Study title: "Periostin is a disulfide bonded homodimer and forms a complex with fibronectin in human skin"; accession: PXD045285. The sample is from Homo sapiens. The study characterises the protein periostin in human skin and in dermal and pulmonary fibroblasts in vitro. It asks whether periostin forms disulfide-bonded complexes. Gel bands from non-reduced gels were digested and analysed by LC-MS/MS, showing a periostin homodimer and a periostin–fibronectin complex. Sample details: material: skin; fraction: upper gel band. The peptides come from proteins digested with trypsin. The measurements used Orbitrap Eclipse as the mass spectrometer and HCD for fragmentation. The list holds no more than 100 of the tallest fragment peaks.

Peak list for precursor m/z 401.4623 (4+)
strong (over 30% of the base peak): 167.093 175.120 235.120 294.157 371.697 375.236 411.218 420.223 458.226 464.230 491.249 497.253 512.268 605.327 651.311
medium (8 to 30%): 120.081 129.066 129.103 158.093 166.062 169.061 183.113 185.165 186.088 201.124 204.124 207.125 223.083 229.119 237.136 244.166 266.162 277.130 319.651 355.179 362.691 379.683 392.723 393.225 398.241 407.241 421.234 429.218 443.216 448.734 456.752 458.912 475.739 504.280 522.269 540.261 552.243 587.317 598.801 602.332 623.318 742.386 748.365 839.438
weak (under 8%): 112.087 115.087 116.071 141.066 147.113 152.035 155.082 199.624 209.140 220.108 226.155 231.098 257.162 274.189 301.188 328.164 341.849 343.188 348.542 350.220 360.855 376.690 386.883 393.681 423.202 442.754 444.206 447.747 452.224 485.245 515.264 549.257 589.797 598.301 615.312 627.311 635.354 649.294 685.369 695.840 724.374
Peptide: LVH[Carbamidomethyl]VEEPHTETVR
Confidence in the match: moderate
Alternative assignments: [Carbamidomethyl]-LVHVEEPHTETVR [very weak]
Too few site-determining ions to place the modification firmly.
Precursor neutral mass: 1601.820 Da
Ions assigned, assuming the first:
  112.087 imm. R-NH3
  158.093 y1-NH3
  175.120 y1
  183.113 int TV-H2O
  185.165 a2
  201.124 int TV
  204.124 b3(2+)
  207.125 int PH-CO
  229.119 int VE
  231.098 int TE
  235.120 int PH
  257.162 y2-NH3
  266.162 int VH[Carbamidomethyl]-CO
  274.189 y2
  294.157 int VH[Carbamidomethyl]
  362.691 y6-H2O(2+)
  371.697 y6(2+)
  375.236 y3
  393.225 int VH[Carbamidomethyl]V
  407.241 b3
  411.218 y7-H2O(2+)
  420.223 y7(2+)
  423.202 int H[Carbamidomethyl]VE
  464.230 y11(3+)
  475.739 y8-H2O(2+)
  497.253 y12(3+)
  504.280 y4
  522.269 int VH[Carbamidomethyl]VE
  540.261 y9-H2O(2+)
  552.243 int H[Carbamidomethyl]VEE
  587.317 y5-H2O
  589.797 y10-H2O(2+)
  598.801 y10(2+)
  605.327 y5
  635.354 b5
  695.840 y11(2+)
  724.374 y6-H2O
  742.386 y6
  839.438 y7